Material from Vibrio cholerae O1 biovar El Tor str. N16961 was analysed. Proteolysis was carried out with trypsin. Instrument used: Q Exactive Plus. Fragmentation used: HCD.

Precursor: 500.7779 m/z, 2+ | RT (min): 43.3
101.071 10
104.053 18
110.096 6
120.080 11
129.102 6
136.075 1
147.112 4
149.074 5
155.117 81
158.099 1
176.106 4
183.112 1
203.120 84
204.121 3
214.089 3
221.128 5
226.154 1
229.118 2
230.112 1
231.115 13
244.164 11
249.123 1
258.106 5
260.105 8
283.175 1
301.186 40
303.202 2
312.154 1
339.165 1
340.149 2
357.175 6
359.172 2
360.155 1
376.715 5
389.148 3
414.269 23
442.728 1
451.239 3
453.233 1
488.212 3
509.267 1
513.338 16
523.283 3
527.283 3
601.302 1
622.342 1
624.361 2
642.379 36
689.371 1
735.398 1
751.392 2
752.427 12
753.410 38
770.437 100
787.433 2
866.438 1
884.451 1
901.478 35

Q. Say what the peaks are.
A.
- 147.112: y1 +K
- 244.164: y2 +P
- 301.186: y3 +G
- 414.269: y4 +L
- 513.338: y5 +V
- 642.379: y6 +E
- 770.437: y7 +Q
- 901.478: y8 +M
- 451.239: y8^2
- 231.115: b2 +VM
- 359.172: b3 +Q
- 488.212: b4 +E
- 129.102: y1-H2O
- 226.154: y2-H2O
- 283.175: y3-H2O
- 752.427: y7-H2O
- 753.410: y7-NH3
- 376.715: y7-H2O^2
- 884.451: y8-NH3
- 442.728: y8-NH3^2
- 203.120: a2
- 229.118: int EV
- 230.112: int QE-CO
- 258.106: int QE
- 260.105: int MQ
- 339.165: int QEV-H2O
- 357.175: int QEV
- 389.148: int MQE
- 101.071: imm Q
- 104.053: imm M
- 204.121: a2 13C

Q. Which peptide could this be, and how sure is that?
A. VMQEVLGPK 99%

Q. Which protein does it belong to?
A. Acyl protein synthase/acyl-CoA reductase RfbN (VC_0251, Q9KV99), residues 123 to 131.

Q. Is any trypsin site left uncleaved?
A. None.

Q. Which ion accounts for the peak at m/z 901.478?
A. The peak at m/z 901.478 comes from y8, that is, the last 8 residues (MQEVLGPK), charge 1+.